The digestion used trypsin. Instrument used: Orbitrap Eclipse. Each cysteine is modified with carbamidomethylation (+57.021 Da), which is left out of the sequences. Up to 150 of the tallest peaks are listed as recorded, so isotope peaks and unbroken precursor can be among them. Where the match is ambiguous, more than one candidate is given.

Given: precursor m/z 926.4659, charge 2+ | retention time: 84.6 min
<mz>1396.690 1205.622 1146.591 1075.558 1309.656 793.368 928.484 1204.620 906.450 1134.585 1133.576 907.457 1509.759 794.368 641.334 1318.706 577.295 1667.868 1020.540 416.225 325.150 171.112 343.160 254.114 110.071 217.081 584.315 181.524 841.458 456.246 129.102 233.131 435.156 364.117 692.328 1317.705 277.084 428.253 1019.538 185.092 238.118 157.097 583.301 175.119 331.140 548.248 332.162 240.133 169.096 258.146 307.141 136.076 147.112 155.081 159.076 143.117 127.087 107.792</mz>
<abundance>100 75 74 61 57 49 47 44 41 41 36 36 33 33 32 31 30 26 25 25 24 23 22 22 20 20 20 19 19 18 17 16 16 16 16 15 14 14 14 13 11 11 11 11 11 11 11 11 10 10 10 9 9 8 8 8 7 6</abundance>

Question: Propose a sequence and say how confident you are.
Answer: SPSALSYAFSSLGPAPGSR [99%]

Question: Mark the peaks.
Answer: int(GP-CO) 127.087, Imm-Y 136.076, int(LG-CO) 143.117, int(GP) 155.081, a2 157.097, int(SA) 159.076, int(PA) 169.096, int(LG) 171.112, y1 175.119, b2 185.092, int(SLG-H2O) 240.133, b3-H2O 254.114, int(SLG) 258.146, b4-H2O 325.150, b4 343.160, y4 416.225, a5 428.253, b5 456.246, y6 584.315, y7 641.334, y9 841.458, b9-H2O 906.450, b9-H2O 13C 907.457, y10 928.484, y11 1075.558, y12 1146.591, y13 1309.656, y14 1396.690, y15 1509.759

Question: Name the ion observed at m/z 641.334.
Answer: m/z 641.334 is assigned as y7, that is, the last 7 residues (GPAPGSR), charge 1+.